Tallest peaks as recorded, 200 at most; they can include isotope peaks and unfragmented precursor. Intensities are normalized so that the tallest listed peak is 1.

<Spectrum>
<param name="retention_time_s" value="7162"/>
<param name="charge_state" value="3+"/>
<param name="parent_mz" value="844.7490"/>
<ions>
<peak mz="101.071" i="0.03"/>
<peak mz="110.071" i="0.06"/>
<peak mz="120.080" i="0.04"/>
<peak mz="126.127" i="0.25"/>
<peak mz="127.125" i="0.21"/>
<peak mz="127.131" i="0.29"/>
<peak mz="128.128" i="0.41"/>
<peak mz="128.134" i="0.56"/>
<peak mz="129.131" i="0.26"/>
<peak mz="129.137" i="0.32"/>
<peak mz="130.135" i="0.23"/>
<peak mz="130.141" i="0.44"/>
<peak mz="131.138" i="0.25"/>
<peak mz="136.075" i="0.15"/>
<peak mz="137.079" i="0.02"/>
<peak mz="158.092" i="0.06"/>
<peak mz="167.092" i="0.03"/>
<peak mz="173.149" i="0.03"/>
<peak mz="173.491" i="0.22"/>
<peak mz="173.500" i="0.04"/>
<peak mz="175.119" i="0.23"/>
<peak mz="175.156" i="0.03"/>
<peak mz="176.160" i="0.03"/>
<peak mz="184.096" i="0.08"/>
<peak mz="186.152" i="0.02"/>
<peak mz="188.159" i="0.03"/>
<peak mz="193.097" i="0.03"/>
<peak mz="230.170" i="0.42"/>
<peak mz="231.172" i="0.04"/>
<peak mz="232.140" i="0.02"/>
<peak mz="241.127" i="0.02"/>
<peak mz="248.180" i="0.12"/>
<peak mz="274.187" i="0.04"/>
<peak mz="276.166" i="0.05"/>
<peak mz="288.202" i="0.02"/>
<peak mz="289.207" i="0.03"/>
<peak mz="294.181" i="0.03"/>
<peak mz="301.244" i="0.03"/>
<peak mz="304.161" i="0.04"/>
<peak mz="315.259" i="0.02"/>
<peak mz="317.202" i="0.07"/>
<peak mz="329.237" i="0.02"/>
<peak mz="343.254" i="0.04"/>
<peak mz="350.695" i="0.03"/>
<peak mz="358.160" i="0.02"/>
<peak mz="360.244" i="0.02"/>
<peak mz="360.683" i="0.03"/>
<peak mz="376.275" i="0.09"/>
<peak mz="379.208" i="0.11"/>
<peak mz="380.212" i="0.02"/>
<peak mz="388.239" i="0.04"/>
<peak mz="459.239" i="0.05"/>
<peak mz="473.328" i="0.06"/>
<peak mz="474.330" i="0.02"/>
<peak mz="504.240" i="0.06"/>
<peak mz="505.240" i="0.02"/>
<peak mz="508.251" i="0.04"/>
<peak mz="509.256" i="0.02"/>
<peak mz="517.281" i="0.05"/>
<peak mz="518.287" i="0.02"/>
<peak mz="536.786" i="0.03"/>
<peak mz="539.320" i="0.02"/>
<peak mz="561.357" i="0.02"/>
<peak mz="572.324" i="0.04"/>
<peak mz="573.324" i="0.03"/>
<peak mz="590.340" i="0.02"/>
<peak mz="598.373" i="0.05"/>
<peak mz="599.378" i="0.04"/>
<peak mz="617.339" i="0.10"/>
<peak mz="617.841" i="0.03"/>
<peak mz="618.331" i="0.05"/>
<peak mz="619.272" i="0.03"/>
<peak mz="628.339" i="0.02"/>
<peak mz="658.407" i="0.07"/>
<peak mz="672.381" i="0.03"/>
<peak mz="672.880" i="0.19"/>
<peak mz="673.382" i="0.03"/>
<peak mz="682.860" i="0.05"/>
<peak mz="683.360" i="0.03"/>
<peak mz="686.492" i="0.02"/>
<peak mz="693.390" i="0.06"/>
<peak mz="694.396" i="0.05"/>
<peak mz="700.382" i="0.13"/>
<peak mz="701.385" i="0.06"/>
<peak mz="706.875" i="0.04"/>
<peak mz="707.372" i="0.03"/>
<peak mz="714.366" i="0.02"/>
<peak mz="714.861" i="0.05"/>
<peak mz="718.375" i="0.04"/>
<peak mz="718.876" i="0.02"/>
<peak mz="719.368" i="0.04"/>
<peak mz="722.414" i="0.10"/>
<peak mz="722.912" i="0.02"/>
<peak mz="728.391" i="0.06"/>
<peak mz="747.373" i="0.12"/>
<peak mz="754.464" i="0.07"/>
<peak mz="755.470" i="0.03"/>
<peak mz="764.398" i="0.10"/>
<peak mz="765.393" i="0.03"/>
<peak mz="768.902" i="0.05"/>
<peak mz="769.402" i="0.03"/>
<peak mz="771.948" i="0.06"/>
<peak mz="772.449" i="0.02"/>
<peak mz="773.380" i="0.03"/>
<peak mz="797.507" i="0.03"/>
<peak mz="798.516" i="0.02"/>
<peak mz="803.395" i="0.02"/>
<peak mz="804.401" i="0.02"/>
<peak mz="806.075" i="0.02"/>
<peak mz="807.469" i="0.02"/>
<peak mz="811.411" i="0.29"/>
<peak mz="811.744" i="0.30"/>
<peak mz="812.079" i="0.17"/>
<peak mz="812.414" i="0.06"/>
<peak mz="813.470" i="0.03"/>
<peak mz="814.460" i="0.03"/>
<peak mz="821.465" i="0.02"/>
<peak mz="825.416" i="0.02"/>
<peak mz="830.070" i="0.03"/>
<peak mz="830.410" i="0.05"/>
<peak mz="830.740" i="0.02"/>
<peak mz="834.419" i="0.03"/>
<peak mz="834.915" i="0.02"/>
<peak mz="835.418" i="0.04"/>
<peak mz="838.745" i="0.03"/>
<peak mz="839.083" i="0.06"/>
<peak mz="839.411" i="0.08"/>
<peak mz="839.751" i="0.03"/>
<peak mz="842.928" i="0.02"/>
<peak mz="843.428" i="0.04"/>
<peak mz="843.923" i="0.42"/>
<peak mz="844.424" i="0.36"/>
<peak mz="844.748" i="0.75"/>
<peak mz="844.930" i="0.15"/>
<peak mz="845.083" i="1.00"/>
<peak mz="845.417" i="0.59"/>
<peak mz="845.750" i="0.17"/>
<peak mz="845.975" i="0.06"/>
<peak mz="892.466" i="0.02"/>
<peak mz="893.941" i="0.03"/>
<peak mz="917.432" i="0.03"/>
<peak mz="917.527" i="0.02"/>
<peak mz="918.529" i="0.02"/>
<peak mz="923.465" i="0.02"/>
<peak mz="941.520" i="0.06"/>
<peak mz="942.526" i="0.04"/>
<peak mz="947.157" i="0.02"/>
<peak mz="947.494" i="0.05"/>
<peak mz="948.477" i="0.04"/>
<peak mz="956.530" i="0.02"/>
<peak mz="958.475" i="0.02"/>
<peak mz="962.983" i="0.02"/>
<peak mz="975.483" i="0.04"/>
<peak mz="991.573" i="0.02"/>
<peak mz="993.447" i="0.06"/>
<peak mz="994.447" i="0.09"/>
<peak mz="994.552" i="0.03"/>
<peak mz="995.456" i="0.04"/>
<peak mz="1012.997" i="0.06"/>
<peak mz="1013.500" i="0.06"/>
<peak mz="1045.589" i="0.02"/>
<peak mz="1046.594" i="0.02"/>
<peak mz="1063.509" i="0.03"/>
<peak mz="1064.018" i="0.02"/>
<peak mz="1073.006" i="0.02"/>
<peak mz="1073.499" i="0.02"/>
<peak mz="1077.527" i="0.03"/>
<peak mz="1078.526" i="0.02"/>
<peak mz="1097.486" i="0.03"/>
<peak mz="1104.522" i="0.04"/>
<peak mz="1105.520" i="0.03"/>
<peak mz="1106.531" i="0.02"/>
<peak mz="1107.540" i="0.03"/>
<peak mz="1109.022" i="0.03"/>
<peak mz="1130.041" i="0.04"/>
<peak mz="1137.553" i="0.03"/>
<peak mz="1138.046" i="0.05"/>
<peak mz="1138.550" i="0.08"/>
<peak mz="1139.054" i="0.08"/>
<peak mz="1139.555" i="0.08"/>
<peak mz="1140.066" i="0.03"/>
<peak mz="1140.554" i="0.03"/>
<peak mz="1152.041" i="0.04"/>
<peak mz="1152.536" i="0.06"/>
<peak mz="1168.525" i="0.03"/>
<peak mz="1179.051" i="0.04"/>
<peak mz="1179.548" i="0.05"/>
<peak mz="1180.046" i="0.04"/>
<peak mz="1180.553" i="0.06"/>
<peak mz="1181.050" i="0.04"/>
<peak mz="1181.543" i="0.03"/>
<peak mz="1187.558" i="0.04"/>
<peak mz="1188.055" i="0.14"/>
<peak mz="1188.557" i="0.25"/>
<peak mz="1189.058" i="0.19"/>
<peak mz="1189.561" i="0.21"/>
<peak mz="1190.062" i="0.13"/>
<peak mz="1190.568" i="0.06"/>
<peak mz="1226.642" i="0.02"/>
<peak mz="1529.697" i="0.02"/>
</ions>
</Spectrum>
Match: [+229.1629]-SAETEK[+229.1629]EMATMK[+100.0160]EEFGR (high, 85%)
PTMs: a TMT 6/10/11-plex tag on the N-terminus, a TMT 6/10/11-plex tag on K6 and succinylation on K12
Formula: C101[13C]8H176N24[15N]2O38S2
Theoretical neutral mass: 2531.2289 Da
Explained intensity: 50%
Cleavages seen: 15 of 16
Observed mass: 2531.225 Da
Assignments: 120.080 Imm-F | 126.127 reporter ion | 127.125 reporter ion | 127.131 reporter ion | 128.128 reporter ion | 128.134 reporter ion | 129.131 reporter ion | 129.137 reporter ion | 130.135 reporter ion | 130.141 reporter ion | 131.138 reporter ion | 158.092 y1-NH3 | 175.119 y1 | 230.170 cleaved tag | 231.172 cleaved tag 13C | 232.140 y2 | 289.207 a1 | 317.202 b1 | 360.244 a2 | 379.208 y3 | 380.212 y3 13C | 388.239 b2 | 508.251 y4 | 509.256 y4 13C | 517.281 b3 | 518.287 b3 13C | 617.339 b7++ | 617.841 b7++ 13C | 618.331 b4 | 682.860 b8++ | 683.360 b8++ 13C | 718.375 b9++ | 718.876 b9++ 13C | 747.373 b5 | 768.902 b10++ | 769.402 b10++ 13C | 825.416 b11-H2O++ | 834.419 b11++ | 834.915 b11++ 13C | 835.418 b11++ 13C2 | 838.745 precursor-H2O+++ | 839.083 precursor-H2O+++ 13C | 839.411 precursor-H2O+++ 13C2 | 839.751 precursor-H2O+++ 13C3 | 844.748 precursor+++ | 845.083 precursor+++ 13C | 845.417 precursor+++ 13C2 | 845.750 precursor+++ 13C3 | 948.477 b12++ | 1012.997 b13++ | 1013.500 b13++ 13C | 1073.006 y15++ | 1073.499 y15++ 13C | 1077.527 b14++ | 1097.486 y8 | 1168.525 y9

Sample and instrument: Taxon: Sus scrofa domesticus. Sample conditions: strain: Large White; material: myocardial tissue. Proteolysis: trypsin. Fragmentation by HCD; spectra measured on Orbitrap Fusion.